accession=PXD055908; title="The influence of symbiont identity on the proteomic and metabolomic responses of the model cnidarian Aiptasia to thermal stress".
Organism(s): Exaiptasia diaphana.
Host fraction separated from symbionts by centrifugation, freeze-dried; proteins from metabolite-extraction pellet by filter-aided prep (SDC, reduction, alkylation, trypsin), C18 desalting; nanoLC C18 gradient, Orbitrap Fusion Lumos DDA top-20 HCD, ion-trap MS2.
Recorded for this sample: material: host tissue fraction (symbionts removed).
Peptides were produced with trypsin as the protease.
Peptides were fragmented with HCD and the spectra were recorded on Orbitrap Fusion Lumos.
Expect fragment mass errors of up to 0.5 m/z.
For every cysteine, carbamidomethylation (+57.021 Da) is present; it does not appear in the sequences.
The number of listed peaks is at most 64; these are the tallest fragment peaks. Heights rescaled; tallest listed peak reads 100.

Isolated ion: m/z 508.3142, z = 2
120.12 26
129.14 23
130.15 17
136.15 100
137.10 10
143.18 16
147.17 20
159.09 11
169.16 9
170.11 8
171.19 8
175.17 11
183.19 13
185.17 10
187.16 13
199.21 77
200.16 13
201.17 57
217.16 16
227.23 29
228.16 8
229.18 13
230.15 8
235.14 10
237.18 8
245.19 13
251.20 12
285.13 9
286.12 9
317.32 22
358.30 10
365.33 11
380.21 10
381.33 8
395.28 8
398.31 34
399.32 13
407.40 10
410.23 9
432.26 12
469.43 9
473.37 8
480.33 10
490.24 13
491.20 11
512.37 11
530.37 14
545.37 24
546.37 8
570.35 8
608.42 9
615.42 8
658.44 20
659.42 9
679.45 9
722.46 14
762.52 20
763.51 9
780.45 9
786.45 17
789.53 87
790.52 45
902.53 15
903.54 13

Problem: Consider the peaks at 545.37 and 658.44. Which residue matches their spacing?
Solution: A gap of 113.07 fits leucine or isoleucine (L/I), residue mass 113.08.

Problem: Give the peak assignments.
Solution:
ion	m/z
y1-H2O	129.14
y1	147.17
a2	199.21
b2	227.23
y3	317.32
b3	358.30
y7++	395.28
y4	432.26
y5	545.37
y5 isotope	546.37
y6	658.44
y6 isotope	659.42
y7	789.53
y7 isotope	790.52
y8	902.53

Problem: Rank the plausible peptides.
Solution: {"IIMILDGIK": "near certain"}

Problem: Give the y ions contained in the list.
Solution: y1, y3, y4, y5, y6, y7 and y8.

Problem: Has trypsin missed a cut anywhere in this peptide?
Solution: None present.

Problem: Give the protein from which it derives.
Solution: SH3 domain-binding glutamic acid-rich-like protein (A0A913X8Q7), residues 25 to 33.